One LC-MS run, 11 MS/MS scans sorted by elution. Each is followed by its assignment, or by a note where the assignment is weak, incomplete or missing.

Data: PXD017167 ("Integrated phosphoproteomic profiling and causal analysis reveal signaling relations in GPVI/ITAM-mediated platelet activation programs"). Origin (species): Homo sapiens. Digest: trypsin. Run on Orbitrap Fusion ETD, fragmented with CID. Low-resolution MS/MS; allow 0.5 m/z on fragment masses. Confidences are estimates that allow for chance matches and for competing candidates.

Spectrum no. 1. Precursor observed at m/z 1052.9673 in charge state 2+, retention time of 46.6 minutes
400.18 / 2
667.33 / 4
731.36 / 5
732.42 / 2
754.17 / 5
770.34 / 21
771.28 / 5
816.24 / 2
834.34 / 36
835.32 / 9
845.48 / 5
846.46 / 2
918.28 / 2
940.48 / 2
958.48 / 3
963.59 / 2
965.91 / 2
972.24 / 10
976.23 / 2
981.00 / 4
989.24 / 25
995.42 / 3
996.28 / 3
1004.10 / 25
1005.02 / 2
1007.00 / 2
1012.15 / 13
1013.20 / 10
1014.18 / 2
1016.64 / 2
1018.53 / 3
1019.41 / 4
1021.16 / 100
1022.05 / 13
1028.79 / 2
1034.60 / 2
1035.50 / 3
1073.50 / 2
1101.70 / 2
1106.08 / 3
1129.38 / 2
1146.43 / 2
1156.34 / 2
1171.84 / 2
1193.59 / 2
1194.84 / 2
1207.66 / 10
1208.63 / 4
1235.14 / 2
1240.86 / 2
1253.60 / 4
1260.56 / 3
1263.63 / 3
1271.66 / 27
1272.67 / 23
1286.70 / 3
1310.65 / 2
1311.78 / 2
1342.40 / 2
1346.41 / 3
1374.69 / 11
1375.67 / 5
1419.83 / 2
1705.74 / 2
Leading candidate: (tmt)-M(ox)Y(ph)VDPSEINPSM(ox)PQR (confidence 0.90)
Molecular formula: C83[13C]4H139N21[15N]O32PS2
Explained peaks: 400.18 [y3+ +PQR] | 731.36 [y6+ +PSM(ox)] | 845.48 [y7+ +N] | 958.48 [y8+ +I] | 1271.66 [y11+ +PSE] | 834.34 [b4+] | 1018.53 [b6+ +PS] | 1260.56 [b8+ +EI] | 1374.69 [b9+ +N] | 1705.74 [b12+ +PSM(ox)] | 940.48 [y8-H2O+] | 1253.60 [y11-H2O+] | 732.42 [y6+ isotope] | 835.32 [b4+ isotope] | 846.46 [y7+ isotope] | 1272.67 [y11+ isotope] | 1375.67 [b9+ isotope]

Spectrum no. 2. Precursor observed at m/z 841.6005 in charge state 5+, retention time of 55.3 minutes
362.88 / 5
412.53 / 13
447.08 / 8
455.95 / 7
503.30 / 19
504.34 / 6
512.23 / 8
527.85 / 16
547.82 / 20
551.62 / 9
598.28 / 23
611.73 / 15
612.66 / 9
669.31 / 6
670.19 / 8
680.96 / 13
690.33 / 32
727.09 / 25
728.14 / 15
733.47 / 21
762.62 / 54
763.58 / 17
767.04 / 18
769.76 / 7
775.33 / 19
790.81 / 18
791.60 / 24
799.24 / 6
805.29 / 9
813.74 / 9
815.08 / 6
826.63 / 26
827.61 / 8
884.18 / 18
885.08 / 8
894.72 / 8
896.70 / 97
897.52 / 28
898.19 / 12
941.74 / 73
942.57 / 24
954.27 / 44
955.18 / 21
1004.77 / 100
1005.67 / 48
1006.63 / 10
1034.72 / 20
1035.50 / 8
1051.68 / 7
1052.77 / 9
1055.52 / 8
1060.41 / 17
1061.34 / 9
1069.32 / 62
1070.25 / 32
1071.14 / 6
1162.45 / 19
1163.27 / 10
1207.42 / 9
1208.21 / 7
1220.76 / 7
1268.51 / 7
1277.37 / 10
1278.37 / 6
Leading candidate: (tmt)-ASAGHAVSIAQDDAGADDWETDPDFVNDVSEK(tmt)EQR (confidence 0.99)
Molecular formula: C172[13C]8H273N47[15N]2O67
Explained peaks: 896.70 [y13++] | 954.27 [y14++ +D] | 1004.77 [y15++ +T] | 1069.32 [y16++ +E] | 1162.45 [y17++ +W] | 775.33 [y17+++] | 813.74 [y18+++ +D] | 1277.37 [y19++ +D] | 894.72 [y21+++ +GA] | 362.88 [b6++] | 412.53 [b7++ +V] | 455.95 [b8++ +S] | 512.23 [b9++ +I] | 547.82 [b10++ +A] | 669.31 [b12++ +QD] | 727.09 [b13++ +D] | 762.62 [b14++ +A] | 826.63 [b16++ +GA] | 884.18 [b17++ +D] | 941.74 [b18++ +D] | 1034.72 [b19++ +W] | 1207.42 [b22++ +ETD] | 503.30 [y6++ or b9-H2O++] | 790.81 [b15++ or y11++]

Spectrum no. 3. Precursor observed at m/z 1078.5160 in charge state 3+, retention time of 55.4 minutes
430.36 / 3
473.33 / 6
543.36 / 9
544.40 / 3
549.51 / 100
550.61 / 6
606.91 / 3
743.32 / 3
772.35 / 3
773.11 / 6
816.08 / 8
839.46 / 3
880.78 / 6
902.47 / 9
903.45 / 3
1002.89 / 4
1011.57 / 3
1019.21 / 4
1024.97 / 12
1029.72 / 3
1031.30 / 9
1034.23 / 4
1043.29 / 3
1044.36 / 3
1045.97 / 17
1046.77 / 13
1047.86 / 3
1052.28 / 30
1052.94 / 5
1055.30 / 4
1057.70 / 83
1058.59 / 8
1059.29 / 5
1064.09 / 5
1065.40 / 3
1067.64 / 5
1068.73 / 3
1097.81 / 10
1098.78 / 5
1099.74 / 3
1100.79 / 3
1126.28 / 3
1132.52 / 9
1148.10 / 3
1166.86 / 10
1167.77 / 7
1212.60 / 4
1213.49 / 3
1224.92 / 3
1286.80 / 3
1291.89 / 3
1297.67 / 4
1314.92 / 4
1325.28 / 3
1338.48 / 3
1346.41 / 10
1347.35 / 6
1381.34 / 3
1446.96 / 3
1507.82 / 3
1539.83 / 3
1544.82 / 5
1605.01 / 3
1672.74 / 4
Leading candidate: (tmt)-EALPM(ox)DTEVY(ph)ESPYADPEEIRPK(tmt) (confidence 0.90) / (tmt)-EALPM(ox)DT(ph)EVYESPYADPEEIRPK(tmt) (confidence 0.05)
Too few site-determining ions to place the modification firmly.
Molecular formula: C134[13C]8H220N29[15N]2O50PS
Explained peaks (best match): 473.33 [y2+ +PK(tmt)] | 1097.81 [y7+] | 549.51 [y7++] | 1212.60 [y8+ +D] | 606.91 [y8++] | 816.08 [y12++] | 1166.86 [y17++] | 1297.67 [y19++ +M(ox)D] | 1346.41 [y20++ +P] | 430.36 [b2+ +(tmt)-EA] | 543.36 [b3+ +L] | 902.47 [b6+ +PM(ox)D] | 1132.52 [b8+ +TE] | 1011.57 [b15++] | 1381.34 [b21++] | 1672.74 [b12-H2O+] | 544.40 [b3+ isotope] | 903.45 [b6+ isotope] | 1098.78 [y7+ isotope] | 1213.49 [y8+ isotope]

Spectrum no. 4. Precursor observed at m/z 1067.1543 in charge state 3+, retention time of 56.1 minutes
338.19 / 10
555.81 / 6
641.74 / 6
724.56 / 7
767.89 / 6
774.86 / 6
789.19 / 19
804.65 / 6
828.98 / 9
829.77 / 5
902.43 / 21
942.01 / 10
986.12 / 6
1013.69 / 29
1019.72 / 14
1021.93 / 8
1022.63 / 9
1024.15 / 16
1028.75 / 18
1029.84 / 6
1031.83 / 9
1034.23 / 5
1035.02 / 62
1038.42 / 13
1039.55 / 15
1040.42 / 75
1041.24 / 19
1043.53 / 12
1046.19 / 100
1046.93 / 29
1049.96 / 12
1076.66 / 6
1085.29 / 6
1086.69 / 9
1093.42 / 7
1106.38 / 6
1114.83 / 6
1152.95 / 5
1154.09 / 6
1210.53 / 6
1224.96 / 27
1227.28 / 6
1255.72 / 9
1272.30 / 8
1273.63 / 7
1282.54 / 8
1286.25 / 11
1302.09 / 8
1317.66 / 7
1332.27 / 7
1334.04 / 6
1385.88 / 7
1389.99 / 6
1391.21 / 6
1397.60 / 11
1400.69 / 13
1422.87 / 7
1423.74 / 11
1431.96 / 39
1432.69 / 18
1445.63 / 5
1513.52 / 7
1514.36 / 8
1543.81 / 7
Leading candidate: (tmt)-AELSY(ph)RGPVSGTEPEPVYSM(ox)EAADYR (confidence 0.80)
Explained peaks: 338.19 [y2+ +YR] | 1317.66 [y11+] | 1543.81 [y13+ +PE] | 1385.88 [y24++] | 1282.54 [b9+] | 641.74 [b9++] | 828.98 [b13++] | 942.01 [b15++ +PE] | 1040.42 [b17++ +PV] | 1431.96 [b24++]

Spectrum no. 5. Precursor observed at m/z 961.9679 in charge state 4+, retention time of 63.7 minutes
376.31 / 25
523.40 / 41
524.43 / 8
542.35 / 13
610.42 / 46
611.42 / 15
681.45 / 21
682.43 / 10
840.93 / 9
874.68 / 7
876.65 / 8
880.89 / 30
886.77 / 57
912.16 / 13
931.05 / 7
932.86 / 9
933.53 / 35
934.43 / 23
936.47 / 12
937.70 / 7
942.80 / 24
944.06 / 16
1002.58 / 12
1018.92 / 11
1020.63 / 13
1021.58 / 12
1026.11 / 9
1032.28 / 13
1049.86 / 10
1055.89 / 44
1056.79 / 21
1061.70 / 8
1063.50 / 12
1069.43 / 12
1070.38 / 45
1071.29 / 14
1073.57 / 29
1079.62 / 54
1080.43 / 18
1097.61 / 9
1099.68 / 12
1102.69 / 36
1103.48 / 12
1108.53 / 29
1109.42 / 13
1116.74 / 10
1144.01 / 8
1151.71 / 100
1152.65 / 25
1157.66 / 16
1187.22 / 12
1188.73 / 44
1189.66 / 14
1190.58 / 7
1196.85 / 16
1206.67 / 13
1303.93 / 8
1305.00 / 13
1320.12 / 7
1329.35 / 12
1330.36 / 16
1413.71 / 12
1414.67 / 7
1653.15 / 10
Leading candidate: (tmt)-TQT(ph)PPVSPAPQPTEERLPSSPVY(ph)EDAASFK(tmt) (confidence 0.40) / (tmt)-TQT(ph)PPVSPAPQPTEERLPSS(ph)PVYEDAASFK(tmt) (confidence 0.25) / (tmt)-TQT(ph)PPVSPAPQPTEERLPS(ph)SPVYEDAASFK(tmt) (confidence 0.05) / (tmt)-TQT(ph)PPVSPAPQPT(ph)EERLPSSPVYEDAASFK(tmt) (confidence 0.05)
Too few site-determining ions to place the modification firmly.
Explained peaks (best match): 376.31 [y1+ +K(tmt)] | 523.40 [y2+ +F] | 610.42 [y3+ +S] | 681.45 [y4+ +A] | 1329.35 [y21++] | 942.80 [y23+++ +PA] | 933.53 [b6+] | 1020.63 [b7+ +S] | 1188.73 [b9+ +PA] | 1413.71 [b11+ +PQ] | 1070.38 [b17++] | 1303.93 [b22++] | 1320.12 [y21-H2O++] | 542.35 [b3-H3PO4+] | 1002.58 [b7-H2O+] | 1099.68 [b8-H2O+] | 1196.85 [b20-H2O++] | 886.77 [y21+++ or b15-H3PO4++] | 524.43 [y2+ isotope] | 611.42 [y3+ isotope] | 682.43 [y4+ isotope] | 934.43 [b6+ isotope] | 1189.66 [b9+ isotope] | 1414.67 [b11+ isotope]

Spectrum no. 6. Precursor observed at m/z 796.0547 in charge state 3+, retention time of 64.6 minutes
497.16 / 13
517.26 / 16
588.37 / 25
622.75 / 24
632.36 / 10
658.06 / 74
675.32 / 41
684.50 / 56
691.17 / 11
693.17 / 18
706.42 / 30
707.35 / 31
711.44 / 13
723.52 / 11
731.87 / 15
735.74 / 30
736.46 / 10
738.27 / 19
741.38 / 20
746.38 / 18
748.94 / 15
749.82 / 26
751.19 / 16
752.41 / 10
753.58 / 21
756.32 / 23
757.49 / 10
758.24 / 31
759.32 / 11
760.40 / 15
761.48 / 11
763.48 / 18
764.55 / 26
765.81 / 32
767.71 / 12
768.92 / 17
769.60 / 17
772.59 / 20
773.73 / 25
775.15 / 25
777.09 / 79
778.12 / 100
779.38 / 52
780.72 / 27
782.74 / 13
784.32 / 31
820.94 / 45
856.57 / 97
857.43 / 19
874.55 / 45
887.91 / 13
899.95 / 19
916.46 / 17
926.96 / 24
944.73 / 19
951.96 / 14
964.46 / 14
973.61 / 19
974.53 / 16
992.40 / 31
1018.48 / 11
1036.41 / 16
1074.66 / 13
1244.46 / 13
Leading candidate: (tmt)-TVTY(ph)EDPQAVGGLASALDNR (confidence 0.90)
Molecular formula: C96[13C]4H162N26[15N]O38P
Explained peaks: 517.26 [y4+] | 588.37 [y5+ +A] | 675.32 [y6+ +S] | 746.38 [y7+ +A] | 916.46 [y9+ +GL] | 973.61 [y10+ +G] | 1018.48 [b6+] | 707.35 [b10++] | 735.74 [b11++ +G] | 764.55 [b12++ +G] | 820.94 [b13++ +L] | 856.57 [b14++ +A] | 899.95 [b15++ +S] | 992.40 [b17++ +AL] | 756.32 [b4-H2O+] | 757.49 [b4-H2O+ isotope]

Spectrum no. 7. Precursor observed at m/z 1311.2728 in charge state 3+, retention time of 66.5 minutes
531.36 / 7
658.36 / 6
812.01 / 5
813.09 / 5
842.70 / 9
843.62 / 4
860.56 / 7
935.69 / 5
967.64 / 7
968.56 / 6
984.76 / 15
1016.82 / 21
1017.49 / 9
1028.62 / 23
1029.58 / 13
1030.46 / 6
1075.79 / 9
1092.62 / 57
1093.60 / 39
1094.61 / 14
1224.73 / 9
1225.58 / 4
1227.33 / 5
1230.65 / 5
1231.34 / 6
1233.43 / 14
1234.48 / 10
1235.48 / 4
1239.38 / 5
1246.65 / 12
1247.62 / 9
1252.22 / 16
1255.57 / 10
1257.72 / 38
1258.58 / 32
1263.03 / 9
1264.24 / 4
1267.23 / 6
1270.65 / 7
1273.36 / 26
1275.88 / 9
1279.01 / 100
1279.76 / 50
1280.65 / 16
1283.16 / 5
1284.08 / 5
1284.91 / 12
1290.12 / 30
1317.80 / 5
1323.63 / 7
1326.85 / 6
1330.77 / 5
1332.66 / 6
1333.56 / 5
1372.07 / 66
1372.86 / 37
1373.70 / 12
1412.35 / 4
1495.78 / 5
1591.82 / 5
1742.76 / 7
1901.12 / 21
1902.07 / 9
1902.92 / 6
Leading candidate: (tmt)-GLEEAPASSEETY(ph)QVPTLPRPPT(ph)PGPVYEQM(ox)R (confidence 0.55) / (tmt)-GLEEAPASS(ph)EETYQVPTLPRPPT(ph)PGPVYEQM(ox)R (confidence 0.10) / (tmt)-GLEEAPAS(ph)SEETYQVPTLPRPPT(ph)PGPVYEQM(ox)R (confidence 0.10) / (tmt)-GLEEAPASSEET(ph)YQVPTLPRPPT(ph)PGPVYEQM(ox)R (confidence 0.05)
Too few site-determining ions to place the modification firmly.
Explained peaks (best match): 1092.62 [y9+] | 1016.82 [y17++] | 658.36 [b4+] | 984.76 [b8+] | 1901.12 [b15+] | 1233.43 [b20++] | 1255.57 [y10-H2O+] | 812.01 [y14-H3PO4++] | 1017.49 [y18-H3PO4++] | 1317.80 [y22-H3PO4++] | 1372.07 [b23-H3PO4++] | 1279.01 [parent-H3PO4+++] | 1093.60 [y9+ isotope] | 1902.07 [b15+ isotope]

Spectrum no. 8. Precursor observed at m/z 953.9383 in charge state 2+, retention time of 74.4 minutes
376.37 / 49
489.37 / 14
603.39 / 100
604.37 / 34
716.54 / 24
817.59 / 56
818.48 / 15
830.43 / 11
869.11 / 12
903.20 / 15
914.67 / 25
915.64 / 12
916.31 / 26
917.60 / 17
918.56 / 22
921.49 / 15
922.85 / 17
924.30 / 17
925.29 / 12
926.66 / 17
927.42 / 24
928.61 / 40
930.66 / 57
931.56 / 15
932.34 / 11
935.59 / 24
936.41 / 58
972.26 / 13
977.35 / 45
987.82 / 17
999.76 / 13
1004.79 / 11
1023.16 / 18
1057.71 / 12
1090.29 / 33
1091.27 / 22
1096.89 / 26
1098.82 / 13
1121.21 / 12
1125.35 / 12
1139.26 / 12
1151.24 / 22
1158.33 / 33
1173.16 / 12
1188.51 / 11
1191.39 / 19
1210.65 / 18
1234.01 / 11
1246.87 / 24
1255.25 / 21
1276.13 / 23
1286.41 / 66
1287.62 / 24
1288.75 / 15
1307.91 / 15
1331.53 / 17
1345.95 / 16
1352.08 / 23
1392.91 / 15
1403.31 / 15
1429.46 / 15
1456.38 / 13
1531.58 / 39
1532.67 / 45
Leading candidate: (ac)-M(ox)QDEDGY(ph)ITLNIK(tmt) (confidence 0.99)
Molecular formula: C76[13C]4H129N17[15N]O31PS
Explained peaks: 376.37 [y1+ +K(tmt)] | 489.37 [y2+ +I] | 603.39 [y3+ +N] | 716.54 [y4+ +L] | 817.59 [y5+ +T] | 930.66 [y6+ +I] | 977.35 [b7+] | 1090.29 [b8+ +I] | 1191.39 [b9+ +T] | 1531.58 [b12+ +LNI] | 604.37 [y3+ isotope] | 818.48 [y5+ isotope] | 931.56 [y6+ isotope] | 1091.27 [b8+ isotope] | 1532.67 [b12+ isotope]

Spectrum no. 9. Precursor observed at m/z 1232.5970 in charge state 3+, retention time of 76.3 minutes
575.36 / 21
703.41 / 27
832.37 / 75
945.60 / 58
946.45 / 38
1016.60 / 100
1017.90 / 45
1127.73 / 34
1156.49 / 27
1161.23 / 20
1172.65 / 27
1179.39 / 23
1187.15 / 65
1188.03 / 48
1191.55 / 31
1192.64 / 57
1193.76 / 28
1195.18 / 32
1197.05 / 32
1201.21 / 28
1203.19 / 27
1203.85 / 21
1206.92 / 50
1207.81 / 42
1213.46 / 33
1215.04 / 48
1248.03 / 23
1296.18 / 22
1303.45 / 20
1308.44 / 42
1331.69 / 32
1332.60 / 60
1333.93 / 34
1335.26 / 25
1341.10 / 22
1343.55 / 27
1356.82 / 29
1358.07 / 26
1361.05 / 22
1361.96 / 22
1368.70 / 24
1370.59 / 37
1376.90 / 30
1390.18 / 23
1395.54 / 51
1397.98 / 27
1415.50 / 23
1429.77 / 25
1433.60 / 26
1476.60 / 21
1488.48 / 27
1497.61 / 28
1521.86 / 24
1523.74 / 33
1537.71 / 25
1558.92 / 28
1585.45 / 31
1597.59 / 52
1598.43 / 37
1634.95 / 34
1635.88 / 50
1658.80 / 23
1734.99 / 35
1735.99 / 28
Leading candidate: (tmt)-GSNSGMDSNIDLTIVEDEEEESVALEQAQK(tmt) (confidence 0.90)
Molecular formula: C147[13C]8H253N37[15N]2O62S
Explained peaks: 703.41 [y4+] | 832.37 [y5+ +E] | 945.60 [y6+ +L] | 1016.60 [y7+ +A] | 1331.69 [y10+ +ESV] | 1195.18 [y19++] | 1192.64 [b10+] | 1521.86 [b13+ +DLT] | 1634.95 [b14+ +I] | 1248.03 [b21++] | 1497.61 [b26++] | 1488.48 [b26-H2O++] | 575.36 [y3+ or b4+] | 946.45 [y6+ isotope] | 1193.76 [b10+ isotope]

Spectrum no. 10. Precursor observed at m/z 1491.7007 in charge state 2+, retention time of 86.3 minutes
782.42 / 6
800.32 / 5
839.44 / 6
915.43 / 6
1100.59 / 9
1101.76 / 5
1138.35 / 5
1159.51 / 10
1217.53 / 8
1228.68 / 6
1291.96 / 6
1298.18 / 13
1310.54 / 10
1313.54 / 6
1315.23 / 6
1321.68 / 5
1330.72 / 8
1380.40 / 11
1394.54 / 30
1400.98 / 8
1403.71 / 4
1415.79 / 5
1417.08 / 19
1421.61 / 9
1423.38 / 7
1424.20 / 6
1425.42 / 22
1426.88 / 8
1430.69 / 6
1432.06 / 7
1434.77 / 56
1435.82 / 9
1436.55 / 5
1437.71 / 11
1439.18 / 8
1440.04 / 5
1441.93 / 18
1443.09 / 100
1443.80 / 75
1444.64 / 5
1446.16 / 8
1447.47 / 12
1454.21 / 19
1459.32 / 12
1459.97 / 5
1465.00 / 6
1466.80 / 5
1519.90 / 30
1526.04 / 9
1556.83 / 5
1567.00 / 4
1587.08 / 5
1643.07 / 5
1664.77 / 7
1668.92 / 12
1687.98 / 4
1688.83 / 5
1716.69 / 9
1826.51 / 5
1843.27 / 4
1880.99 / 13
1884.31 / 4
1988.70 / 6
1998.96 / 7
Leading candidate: (tmt)-GLISEEELGASVAS(ph)LSSENPY(ph)ATIR (confidence 0.35) / (tmt)-GLISEEELGAS(ph)VASLSSENPY(ph)ATIR (confidence 0.30) / (tmt)-GLISEEELGAS(ph)VASLSSENPYAT(ph)IR (confidence 0.10) / (tmt)-GLISEEELGASVAS(ph)LSSENPYAT(ph)IR (confidence 0.05)
Too few site-determining ions to place the modification firmly.
Explained peaks (best match): 800.32 [y6+] | 1217.53 [y10+] | 1330.72 [y11+ +L] | 1100.59 [b8+] | 1228.68 [b10+ +GA] | 782.42 [y6-H2O+] | 1313.54 [y11-NH3+] | 1443.09 [parent-H3PO4++] | 1101.76 [b8+ isotope]

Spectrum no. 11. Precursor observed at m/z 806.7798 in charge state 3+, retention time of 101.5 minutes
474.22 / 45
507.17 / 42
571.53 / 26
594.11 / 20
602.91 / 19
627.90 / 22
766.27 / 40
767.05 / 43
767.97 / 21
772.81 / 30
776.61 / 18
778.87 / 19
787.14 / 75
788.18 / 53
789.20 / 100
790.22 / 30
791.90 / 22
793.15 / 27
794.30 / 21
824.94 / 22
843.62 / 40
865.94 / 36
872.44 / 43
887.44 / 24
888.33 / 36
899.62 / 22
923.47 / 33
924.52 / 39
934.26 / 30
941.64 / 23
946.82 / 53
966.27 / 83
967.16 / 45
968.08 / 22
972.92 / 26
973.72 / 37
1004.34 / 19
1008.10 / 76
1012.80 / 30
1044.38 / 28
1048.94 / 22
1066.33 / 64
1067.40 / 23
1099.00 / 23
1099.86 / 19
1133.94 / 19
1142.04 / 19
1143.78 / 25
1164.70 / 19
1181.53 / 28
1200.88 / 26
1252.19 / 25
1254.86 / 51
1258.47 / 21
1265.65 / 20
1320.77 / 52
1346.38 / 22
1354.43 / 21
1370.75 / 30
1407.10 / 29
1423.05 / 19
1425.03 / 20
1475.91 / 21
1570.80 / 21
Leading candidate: (tmt)-VLTGDALLELNYGQEVWLR (confidence 0.90)
Molecular formula: C108[13C]4H177N26[15N]O32
Explained peaks: 474.22 [y3+ +WLR] | 887.44 [y7+] | 1164.70 [y9+ +NY] | 899.62 [b7+] | 1012.80 [b8+ +L] | 571.53 [b9++ +E] | 1254.86 [b10+ +L] | 627.90 [b10++] | 766.27 [b12++ +NY] | 923.47 [b15++ +GQE] | 1066.33 [b17++ +VW]